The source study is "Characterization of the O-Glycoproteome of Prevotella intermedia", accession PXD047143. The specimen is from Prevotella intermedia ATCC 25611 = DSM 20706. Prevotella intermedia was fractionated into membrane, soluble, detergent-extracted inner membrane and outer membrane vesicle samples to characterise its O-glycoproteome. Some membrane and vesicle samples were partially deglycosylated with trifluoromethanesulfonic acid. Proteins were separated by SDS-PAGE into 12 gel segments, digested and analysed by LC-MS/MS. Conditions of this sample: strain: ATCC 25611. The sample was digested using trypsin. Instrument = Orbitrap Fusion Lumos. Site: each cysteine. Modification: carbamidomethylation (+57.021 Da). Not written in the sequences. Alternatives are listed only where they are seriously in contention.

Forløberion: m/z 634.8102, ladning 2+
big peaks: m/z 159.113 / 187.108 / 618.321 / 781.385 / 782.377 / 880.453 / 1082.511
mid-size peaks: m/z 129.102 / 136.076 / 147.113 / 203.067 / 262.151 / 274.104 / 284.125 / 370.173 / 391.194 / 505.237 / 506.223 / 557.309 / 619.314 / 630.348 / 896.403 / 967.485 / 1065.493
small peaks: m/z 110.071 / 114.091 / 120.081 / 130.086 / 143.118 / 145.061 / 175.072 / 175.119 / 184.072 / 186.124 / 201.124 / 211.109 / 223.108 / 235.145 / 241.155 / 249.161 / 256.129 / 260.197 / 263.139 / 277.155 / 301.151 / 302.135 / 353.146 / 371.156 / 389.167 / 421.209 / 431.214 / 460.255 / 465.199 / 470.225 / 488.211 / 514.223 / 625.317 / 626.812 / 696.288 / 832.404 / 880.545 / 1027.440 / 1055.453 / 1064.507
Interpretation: SVNSVYLDESR, 0.99
Elemental formula: C53H85N15O21; Theoretical neutral mass: 1267.6044 Da; Mass error: +1.1 ppm; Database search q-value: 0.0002; Taxon: Prevotella intermedia
Labelled peaks: y9 1082.511, a2 159.113, b2 187.108, y3 391.194, imm Y 136.076, b3-NH3 284.125, y2 262.151, y4 506.223, y9-NH3 1065.493, b4-H2O 370.173, y1 175.119, int. YL-CO 249.161, b3 301.151, b4-NH3 371.156, int. VY 263.139, int. YL 277.155, y4-H2O 488.211, y9-H2O 1064.507, int. VY-CO 235.145, b5-NH3 470.225